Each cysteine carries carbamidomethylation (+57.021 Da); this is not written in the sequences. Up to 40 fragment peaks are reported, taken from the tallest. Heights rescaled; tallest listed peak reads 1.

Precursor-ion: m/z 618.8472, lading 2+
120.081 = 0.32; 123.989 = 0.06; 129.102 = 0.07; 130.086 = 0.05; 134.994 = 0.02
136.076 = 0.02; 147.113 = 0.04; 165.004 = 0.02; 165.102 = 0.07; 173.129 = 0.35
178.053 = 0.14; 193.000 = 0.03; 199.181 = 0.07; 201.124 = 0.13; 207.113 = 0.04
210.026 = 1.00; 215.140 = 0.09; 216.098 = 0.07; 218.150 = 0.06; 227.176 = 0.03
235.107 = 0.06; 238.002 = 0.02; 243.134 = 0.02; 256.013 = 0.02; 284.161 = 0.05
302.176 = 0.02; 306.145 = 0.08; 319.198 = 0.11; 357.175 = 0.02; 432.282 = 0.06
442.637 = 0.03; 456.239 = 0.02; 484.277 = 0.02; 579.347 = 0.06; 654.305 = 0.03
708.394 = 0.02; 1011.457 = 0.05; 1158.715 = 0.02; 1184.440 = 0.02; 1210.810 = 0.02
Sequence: SLTNIEFITAK
Probability correct: 99%
Mods: none | Explained intensity: 39% | From protein: SSD domain-containing protein (HMPREF9195_01202, A0AA87NQB9) | Measured neutral mass: 1235.680 Da | Order taken from the database: S1-L2, T3-I5
Explained peaks: [(173.13, "a2"), (120.08, "Imm-F"), (201.12, "b2"), (319.20, "y3"), (129.10, "y1-H2O"), (218.15, "y2"), (579.35, "y5"), (432.28, "y4"), (130.09, "y1-NH3"), (284.16, "b3-H2O"), (147.11, "y1"), (708.39, "y6"), (357.18, "internal-NIE")]

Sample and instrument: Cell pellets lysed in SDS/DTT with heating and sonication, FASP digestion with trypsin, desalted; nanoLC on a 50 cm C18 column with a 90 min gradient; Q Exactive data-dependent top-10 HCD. Sample conditions: material: cell pellet. Enzymatic digestion was performed using trypsin. MS/MS acquired on Q Exactive.